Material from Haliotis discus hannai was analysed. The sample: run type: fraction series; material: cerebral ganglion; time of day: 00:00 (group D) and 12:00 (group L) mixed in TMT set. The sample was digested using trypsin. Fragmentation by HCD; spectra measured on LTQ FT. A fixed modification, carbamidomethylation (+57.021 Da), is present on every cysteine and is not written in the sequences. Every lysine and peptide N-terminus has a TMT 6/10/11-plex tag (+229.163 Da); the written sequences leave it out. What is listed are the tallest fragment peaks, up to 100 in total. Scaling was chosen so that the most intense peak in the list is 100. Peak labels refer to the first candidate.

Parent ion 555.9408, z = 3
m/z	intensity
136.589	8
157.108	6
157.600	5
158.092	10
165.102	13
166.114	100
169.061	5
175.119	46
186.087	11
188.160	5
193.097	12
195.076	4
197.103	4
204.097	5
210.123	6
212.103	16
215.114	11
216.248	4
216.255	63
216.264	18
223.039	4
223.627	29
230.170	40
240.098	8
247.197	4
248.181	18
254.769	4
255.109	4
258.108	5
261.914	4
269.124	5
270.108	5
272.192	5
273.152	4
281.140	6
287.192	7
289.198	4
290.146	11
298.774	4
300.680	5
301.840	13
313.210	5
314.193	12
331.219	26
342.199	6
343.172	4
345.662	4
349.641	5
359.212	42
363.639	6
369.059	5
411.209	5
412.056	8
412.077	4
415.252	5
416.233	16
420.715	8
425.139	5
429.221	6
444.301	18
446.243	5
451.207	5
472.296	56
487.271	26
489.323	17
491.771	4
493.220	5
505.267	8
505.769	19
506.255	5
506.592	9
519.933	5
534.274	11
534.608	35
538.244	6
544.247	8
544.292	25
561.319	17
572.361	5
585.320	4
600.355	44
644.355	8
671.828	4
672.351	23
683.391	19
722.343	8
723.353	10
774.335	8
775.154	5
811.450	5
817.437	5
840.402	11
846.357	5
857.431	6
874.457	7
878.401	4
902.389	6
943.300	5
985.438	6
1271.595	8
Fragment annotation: [(157.108, "y1-H2O"), (157.600, "y2-NH3++"), (158.092, "y1-NH3"), (166.114, "y2++"), (175.119, "y1"), (215.114, "y3-NH3++"), (223.627, "y3++"), (230.170, "intact tag"), (281.140, "y4++"), (313.210, "y2-H2O"), (314.193, "y2-NH3"), (331.219, "y2"), (345.662, "y5++"), (359.212, "b1"), (429.221, "y3-NH3"), (444.301, "a2"), (446.243, "y3"), (451.207, "y7-H2O++"), (472.296, "b2"), (534.608, "p-CH4SO+++"), (544.247, "y4-NH3"), (572.361, "a3"), (600.355, "b3"), (683.391, "b4-CH4SO"), (774.335, "y6-NH3"), (811.450, "b5-CH4SO"), (857.431, "b5-H2O"), (902.389, "y7-NH3"), (1271.595, "b9-CH4SO")]
Leading candidate: EIQM(ox)QTEDDRR
Est. probability: 0.99
Chemical formula: C63[13C]4H113N20[15N]O26S; Calculated monoisotopic mass: 1664.7991 Da; Error: +0.9 ppm; Bond coverage: 8 of 10; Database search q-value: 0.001; Protein: Paramyosin (A0A286QYA2); Observed mass: 1664.801 Da; Stretches of unproven order: M4-T6